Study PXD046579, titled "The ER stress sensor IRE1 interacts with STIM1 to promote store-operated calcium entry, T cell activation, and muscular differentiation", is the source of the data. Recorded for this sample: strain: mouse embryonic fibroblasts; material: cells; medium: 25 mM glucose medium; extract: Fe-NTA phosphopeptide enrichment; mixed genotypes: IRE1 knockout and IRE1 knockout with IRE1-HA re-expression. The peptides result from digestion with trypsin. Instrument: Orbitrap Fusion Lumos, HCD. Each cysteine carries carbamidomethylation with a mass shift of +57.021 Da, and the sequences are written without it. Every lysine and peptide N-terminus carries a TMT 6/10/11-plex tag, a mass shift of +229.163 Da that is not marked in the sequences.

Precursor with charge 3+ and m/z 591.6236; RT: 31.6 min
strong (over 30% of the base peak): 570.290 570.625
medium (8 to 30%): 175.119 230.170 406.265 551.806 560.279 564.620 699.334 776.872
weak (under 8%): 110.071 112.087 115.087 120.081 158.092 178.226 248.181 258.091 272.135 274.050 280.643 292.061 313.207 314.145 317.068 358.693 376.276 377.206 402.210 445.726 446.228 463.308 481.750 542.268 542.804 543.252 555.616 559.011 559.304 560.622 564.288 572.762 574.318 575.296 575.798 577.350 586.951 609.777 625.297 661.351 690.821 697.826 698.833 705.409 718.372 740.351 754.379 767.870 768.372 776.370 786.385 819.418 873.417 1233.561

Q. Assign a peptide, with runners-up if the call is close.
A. M(ox)FGGSGTSSRPSSNR [99%]

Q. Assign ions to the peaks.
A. 112.09 immonium R-NH3 | 120.08 immonium F | 158.09 y1-NH3 | 175.12 y1 | 230.17 tag ion | 272.14 y2-NH3 | 280.64 y5++ | 358.69 y6++ | 377.21 b1 | 402.21 y7++ | 445.73 y8++ | 446.23 y8++ iso1 | 542.27 y5-H2O | 543.25 y5-NH3 | 560.28 y5 | 570.29 precursor-CH4SO+++ | 574.32 b4-CH4SO | 625.30 y13++ | 661.35 b5-CH4SO | 690.82 b12-NH3++ | 698.83 y14++ | 699.33 b12++ | 718.37 b6-CH4SO | 786.39 y7-NH3 | 819.42 b7-CH4SO | 873.42 y8-NH3

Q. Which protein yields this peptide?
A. Vimentin (Vim, P20152), residues 14 to 28.

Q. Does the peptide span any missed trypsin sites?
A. No site was missed.

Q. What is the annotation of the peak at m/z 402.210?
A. Ion y7++ is the peak at m/z 402.210: the last 7 residues (SRPSSNR), charge 2+.

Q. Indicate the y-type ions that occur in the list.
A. y1, y5, y6, y7, y8, y13 and y14.